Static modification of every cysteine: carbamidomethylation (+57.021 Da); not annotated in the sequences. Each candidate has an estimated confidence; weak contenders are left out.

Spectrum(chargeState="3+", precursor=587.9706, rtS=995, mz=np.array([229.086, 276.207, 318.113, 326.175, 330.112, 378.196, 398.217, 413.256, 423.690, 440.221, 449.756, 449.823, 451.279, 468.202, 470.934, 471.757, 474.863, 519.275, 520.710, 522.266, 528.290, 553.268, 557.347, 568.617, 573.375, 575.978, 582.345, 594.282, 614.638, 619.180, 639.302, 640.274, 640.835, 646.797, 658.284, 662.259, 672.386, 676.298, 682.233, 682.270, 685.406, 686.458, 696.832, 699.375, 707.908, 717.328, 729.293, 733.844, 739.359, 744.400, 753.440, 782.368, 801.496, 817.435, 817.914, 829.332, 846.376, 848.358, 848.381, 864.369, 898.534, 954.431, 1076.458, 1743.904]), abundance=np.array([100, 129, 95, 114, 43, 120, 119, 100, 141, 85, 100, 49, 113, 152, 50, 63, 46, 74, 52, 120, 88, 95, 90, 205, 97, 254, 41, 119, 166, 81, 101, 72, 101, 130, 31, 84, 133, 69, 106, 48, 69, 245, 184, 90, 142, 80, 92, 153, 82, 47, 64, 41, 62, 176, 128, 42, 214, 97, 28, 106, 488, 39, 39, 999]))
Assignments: y8 = 898.534, y6 = 686.458, b8-H2O = 846.376, y13²⁺ = 707.908, b8-H2O²⁺ = 423.690, y12²⁺ = 672.386, internal PDI = 326.175, b8 = 864.369, y5 = 573.375, y13-NH3²⁺ = 699.375, b6 = 676.298, y7 = 801.496, b3-H2O = 330.112, b10 = 1076.458, b6-H2O = 658.284
Possible sequences:
1) EAM(ox)AKESTPDINALKK, highly likely
Chemical formula: C74H128N20O27S | Mass error: -4.5 ppm | Intensity explained: 26% | Protein match: Serine hydroxymethyltransferase (shmt, Q8W4V3) | Protein positions: 482-497 | Neutral mass: 1760.890 Da

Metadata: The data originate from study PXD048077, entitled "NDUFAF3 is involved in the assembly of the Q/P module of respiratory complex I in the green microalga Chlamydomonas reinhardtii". The sample was prepared from Chlamydomonas reinhardtii. Experimental condition: material: purified mitochondria; extract: immunoprecipitation eluate. Protease: trypsin. Instrument used: Q Exactive.